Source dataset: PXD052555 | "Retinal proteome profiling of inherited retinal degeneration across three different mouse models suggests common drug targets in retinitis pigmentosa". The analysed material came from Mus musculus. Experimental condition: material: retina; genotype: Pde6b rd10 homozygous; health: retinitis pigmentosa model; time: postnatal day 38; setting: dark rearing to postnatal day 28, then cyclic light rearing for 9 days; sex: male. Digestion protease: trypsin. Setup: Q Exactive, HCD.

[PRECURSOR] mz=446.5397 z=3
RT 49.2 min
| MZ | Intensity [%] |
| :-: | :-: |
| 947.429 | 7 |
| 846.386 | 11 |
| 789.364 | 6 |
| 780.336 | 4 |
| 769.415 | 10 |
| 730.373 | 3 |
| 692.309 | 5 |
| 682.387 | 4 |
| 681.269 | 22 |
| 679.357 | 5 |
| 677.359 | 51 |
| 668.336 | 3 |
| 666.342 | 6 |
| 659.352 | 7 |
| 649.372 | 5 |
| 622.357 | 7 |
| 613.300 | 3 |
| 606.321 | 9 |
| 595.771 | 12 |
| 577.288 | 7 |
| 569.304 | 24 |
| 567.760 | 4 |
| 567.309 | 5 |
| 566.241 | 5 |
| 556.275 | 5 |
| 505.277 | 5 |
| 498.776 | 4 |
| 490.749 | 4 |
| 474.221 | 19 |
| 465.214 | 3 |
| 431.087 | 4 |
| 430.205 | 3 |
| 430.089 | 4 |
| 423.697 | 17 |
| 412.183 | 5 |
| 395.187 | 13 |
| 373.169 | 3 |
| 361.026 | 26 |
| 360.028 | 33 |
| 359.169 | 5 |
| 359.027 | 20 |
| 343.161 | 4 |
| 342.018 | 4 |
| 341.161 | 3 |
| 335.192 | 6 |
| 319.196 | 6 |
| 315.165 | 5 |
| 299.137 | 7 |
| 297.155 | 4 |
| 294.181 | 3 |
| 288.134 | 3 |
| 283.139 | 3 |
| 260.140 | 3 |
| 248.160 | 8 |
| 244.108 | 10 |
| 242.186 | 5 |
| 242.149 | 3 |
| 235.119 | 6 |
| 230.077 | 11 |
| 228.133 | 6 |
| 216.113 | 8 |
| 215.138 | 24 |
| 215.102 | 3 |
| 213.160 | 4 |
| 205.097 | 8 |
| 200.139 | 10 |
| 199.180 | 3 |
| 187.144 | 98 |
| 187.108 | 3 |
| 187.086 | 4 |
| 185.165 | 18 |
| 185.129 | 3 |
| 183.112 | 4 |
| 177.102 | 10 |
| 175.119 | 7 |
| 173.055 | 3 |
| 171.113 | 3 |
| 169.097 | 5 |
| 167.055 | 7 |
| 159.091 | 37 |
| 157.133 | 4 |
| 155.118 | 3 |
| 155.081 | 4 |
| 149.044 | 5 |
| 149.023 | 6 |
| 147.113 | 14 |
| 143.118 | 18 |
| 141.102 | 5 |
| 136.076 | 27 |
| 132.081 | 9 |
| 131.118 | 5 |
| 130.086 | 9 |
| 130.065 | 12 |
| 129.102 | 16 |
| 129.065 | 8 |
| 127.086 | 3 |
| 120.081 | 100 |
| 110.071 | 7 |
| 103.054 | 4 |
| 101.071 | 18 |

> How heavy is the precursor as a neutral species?
From (m/z − 1.00728) × 3 we get 1336.597 Da.

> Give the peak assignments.
y1: 147.113
y4: 577.288
y5: 692.309
y6: 789.364
y6 2+: 395.187
y7: 846.386
y7 2+: 423.697
y8: 947.429
y8 2+: 474.221
y10 2+: 595.771
b2: 205.097
y1-H2O: 129.102
y1-NH3: 130.086
y8-H2O 2+: 465.214
b2-H2O: 187.086
b3-H2O: 373.169
a2: 177.102
Imm-F: 120.081
Imm-W: 159.091

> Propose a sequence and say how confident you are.
FGWTGPDC(cam)NRK 99%
Probably mixed in: GAVDGGLSIPHSTK (3+, m/z 446.91): b2 129.065, b3 228.133, y2 248.160, y3 335.192, b4 343.161, y5 569.304, y6 682.387, y7 769.415